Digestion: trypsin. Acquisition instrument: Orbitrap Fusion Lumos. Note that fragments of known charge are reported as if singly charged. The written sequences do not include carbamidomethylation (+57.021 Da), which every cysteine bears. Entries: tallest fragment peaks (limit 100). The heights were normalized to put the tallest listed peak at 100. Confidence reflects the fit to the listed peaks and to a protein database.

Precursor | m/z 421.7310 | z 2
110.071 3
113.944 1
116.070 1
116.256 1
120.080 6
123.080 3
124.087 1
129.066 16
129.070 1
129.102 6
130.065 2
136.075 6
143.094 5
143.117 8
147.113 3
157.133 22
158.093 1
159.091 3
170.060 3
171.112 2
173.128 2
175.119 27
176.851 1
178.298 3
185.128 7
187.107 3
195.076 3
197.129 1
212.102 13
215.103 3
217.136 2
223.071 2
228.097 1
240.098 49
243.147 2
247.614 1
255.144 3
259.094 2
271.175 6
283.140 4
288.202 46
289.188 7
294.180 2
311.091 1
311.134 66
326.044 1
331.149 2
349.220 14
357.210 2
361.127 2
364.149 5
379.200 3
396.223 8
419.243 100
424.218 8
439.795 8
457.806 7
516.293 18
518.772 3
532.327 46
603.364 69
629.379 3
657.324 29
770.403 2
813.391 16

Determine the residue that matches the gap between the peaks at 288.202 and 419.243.
The peaks are 131.041 apart, matching methionine (M) with residue mass 131.040.

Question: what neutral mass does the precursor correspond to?
M = (m/z − 1.00728) × 2 = 841.447 Da.

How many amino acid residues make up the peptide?
Its length is 7 residues.

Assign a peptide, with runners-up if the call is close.
[-17.0265]-QQALMLR
Confidence in the match: 99%

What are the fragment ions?
419.243: y3
603.364: y5
311.134: b3
240.098: b2
288.202: y2
532.327: y4
175.119: y1
157.133: int(AL-CO)
212.102: a2
424.218: b4
396.223: a4
185.128: int(AL)
271.175: y2-NH3
283.140: a3
223.071: b2-NH3
158.093: y1-NH3

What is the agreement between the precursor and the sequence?
Theoretical m/z 421.7313; mass error -0.7 ppm.

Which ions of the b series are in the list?
b2, b3 and b4.